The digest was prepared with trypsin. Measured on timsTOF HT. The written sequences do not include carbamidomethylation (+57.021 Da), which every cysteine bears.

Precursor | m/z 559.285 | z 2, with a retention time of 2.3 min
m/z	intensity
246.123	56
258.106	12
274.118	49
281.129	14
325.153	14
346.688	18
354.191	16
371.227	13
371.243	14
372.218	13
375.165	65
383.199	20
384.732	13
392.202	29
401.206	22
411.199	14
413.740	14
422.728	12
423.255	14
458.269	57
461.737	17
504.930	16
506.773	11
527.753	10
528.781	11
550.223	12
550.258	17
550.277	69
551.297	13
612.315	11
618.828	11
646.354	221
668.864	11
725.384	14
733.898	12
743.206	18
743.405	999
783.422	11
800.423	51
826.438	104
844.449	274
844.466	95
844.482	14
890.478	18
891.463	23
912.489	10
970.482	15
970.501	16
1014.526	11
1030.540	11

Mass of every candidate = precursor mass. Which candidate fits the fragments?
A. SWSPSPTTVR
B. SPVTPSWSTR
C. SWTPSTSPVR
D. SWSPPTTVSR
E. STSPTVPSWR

Option C: SWTPSTSPVR.

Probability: 99%
Annotation: {"y7": 743.405, "y8": 844.449, "y6": 646.354, "y8-H2O": 826.438, "prec-H2O²⁺": 550.277, "b3": 375.165, "y4": 458.269, "a2": 246.123, "b2": 274.118, "y7-H2O": 725.384, "y3": 371.243, "y8²⁺": 422.728, "y9-H2O²⁺": 506.773, "y9": 1030.540}